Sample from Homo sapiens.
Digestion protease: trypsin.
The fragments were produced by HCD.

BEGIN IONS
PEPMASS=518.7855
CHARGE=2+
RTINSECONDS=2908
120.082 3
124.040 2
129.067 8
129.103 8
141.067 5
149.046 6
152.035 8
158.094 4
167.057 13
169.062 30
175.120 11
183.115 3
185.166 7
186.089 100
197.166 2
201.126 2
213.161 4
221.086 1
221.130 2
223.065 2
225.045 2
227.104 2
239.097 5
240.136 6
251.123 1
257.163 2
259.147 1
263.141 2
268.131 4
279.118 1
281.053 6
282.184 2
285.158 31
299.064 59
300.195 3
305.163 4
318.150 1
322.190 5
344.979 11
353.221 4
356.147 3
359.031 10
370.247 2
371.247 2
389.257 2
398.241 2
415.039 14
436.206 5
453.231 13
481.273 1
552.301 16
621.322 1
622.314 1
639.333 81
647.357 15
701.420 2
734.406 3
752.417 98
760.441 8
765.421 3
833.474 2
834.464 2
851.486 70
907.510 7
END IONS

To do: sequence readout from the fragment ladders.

Precursor m/z 518.7855, charge 2+, neutral mass 1035.556 Da.

The y series is read from the C-terminus and starts from water plus a proton (19.018):
y1 175.120: +156.102 = R
y2 322.190: +147.070 = F
y3 453.231: +131.041 = M
y4 552.301: +99.070 = V
y5 639.333: +87.032 = S
y6 752.417: +113.084 = L/I
y7 851.486: +99.069 = V
From the final y ion to the full peptide (MH+): 185.08 = possibly A + N, or G + Q

b series read N-terminus first; origin at a proton (1.007):
b2 186.089: +185.082 = possibly A + N, or G + Q
b3 285.158: +99.069 = V
b4 398.241: +113.083 = L/I

The steps fix (185.082 Da)VLSVMFR, where a mass stands for residues that they leave open. Any L could be I.

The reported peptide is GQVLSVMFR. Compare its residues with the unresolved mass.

Gap 185.082 -> GQ (185.080)
Its calculated mass is 1035.554 Da, and the precursor gives 1035.556.

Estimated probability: 99%
Assignments:
m/z 120.08: imm(F)
m/z 158.09: a_2
m/z 169.06: b_2-NH3
m/z 175.12: y_1
m/z 183.12: internal LS-H2O
m/z 185.17: internal VL-CO
m/z 186.09: b_2
m/z 201.13: internal LS
m/z 213.16: internal VL
m/z 251.12: internal MF-CO
m/z 257.16: a_3
m/z 268.13: b_3-NH3
m/z 279.12: internal MF
m/z 282.18: internal VLS-H2O
m/z 285.16: b_3
m/z 300.20: internal VLS
m/z 305.16: y_2-NH3
m/z 318.15: internal SVM
m/z 322.19: y_2
m/z 370.25: a_4
m/z 398.24: b_4
m/z 436.21: y_3-NH3
m/z 453.23: y_3
m/z 481.27: y_8-H2O^2+
m/z 552.30: y_4
m/z 621.32: y_5-H2O
m/z 639.33: y_5
m/z 734.41: y_6-H2O
m/z 752.42: y_6
m/z 833.47: y_7-H2O
m/z 834.46: y_7-NH3
m/z 851.49: y_7